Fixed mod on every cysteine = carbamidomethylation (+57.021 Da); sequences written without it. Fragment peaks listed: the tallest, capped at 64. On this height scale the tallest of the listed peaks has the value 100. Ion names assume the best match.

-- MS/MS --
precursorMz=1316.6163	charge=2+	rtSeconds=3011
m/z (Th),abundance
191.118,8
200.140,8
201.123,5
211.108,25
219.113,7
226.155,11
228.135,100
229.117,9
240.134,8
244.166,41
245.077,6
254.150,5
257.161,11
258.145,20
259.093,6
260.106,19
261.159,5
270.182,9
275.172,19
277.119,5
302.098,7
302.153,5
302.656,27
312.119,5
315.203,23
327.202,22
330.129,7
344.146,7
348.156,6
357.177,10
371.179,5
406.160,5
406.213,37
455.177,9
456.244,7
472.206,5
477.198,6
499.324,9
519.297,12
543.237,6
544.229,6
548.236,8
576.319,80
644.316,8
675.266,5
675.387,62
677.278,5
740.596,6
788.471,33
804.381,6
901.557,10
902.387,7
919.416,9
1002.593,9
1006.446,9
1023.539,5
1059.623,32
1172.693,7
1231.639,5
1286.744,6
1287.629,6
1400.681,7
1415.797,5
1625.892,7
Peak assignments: 200.140 is a(2); 201.123 is int. VE-CO; 211.108 is b(2)-NH3; 228.135 is b(2); 229.117 is int. VE; 245.077 is int. ED; 257.161 is y(2)-H2O; 258.145 is y(2)-NH3; 260.106 is int. MQ; 270.182 is int. IVG; 275.172 is y(2); 302.098 is int. DAD; 302.153 is int. GLM; 327.202 is b(3); 344.146 is int. VED; 357.177 is int. QVE; 406.213 is y(3); 456.244 is b(4); 472.206 is int. QVED; 519.297 is y(4); 576.319 is y(5); 675.387 is y(6); 788.471 is y(7); 901.557 is y(8); 1002.593 is y(9); 1059.623 is y(10); 1286.744 is y(12); 1415.797 is y(13)
Top candidate: VQVEDADDDDDENLGTLIVGLMQK (confident, 99%)
Calculated monoisotopic mass: 2631.2222 Da
Backbone bonds with an ion: 14 of 23
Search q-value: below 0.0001
Organism: Echinococcus multilocularis
Precursor neutral mass: 2631.218 Da

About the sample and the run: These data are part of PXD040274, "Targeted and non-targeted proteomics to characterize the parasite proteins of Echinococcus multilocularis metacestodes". Sampled organism(s): Echinococcus multilocularis. Sample details: material: metacestode vesicle tissue; method: nanoLC C18, Q Exactive, data-dependent label-free. Cleavage enzyme: trypsin. Acquired with HCD fragmentation.